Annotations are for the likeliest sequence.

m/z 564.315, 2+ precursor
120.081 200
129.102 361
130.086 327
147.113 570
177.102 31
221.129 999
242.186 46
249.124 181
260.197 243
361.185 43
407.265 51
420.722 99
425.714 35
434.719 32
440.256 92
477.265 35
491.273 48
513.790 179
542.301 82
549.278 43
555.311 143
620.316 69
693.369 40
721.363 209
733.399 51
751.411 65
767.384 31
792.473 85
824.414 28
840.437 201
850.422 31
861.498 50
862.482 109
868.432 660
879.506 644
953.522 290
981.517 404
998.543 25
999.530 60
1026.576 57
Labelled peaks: 120.081 (F immonium), 129.102 (y1-H2O), 130.086 (y1-NH3), 147.113 (y1), 221.129 (a2), 242.186 (y2-H2O), 249.124 (b2), 260.197 (y2), 361.185 (b7++), 407.265 (y3), 425.714 (b8-H2O++), 434.719 (b8++), 440.256 (y8++), 513.790 (y9++), 549.278 (b5), 555.311 (precursor-H2O++), 693.369 (a7), 721.363 (b7), 792.473 (y7), 840.437 (a8), 850.422 (b8-H2O), 861.498 (y8-H2O), 862.482 (y8-NH3), 868.432 (b8), 879.506 (y8), 953.522 (a9), 981.517 (b9), 1026.576 (y9)
Possible identities: {"TFSGRTAFLK": 0.99}
PTMs: none
Calculated mass: 1126.6135 Da
Matched intensity: 91%
Measured neutral mass: 1126.615 Da

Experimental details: Conditions of this sample: run type: standard. Precursors were fragmented using HCD. No biological sample was used; the peptides were synthesised.